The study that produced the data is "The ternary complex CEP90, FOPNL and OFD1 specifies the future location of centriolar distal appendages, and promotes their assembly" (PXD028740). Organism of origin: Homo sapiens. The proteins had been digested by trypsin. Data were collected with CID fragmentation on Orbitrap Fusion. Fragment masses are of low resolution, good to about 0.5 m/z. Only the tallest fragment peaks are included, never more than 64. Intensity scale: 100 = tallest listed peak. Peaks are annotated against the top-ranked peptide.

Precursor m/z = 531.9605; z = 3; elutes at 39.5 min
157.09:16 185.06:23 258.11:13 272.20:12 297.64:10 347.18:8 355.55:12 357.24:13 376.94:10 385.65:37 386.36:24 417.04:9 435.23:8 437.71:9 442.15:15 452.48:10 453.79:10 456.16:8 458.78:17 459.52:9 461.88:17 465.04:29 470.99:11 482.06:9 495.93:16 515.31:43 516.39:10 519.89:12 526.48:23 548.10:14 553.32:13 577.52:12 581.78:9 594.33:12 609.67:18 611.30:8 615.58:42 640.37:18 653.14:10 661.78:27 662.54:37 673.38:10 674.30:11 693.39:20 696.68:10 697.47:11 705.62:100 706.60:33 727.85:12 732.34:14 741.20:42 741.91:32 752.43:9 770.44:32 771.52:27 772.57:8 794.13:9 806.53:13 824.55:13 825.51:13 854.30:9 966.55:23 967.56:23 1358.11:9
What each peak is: 515.31 y(5) | 673.38 y(7) +GT | 770.44 y(8) +P | 385.65 y(8) 2+ | 435.23 y(9) 2+ +V | 966.55 y(10) +P | 548.10 y(11) 2+ +K | 661.78 y(13) 2+ +PM | 705.62 y(14) 2+ +S | 741.20 y(15) 2+ +A | 185.06 b(2) +LA | 272.20 b(3) +S | 824.55 b(8) | 611.30 b(6)-NH3 | 452.48 b(9)-H2O 2+ | 157.09 a(2) | 516.39 y(5) isotope
Shortlist:
1. LASPMKPVPGTPPSSK (99%)
Formula: C71H120N18O21S
Calculated monoisotopic mass: 1592.8596 Da
Precursor error: +0.0 ppm
Bond coverage: 9 of 15
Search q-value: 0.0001
Protein: Mediator of RNA polymerase II transcription subunit 1 (MED1, Q15648)
Precursor neutral mass: 1592.860 Da
Stretches of unproven order: P4-M5, G10-T11, P12-K16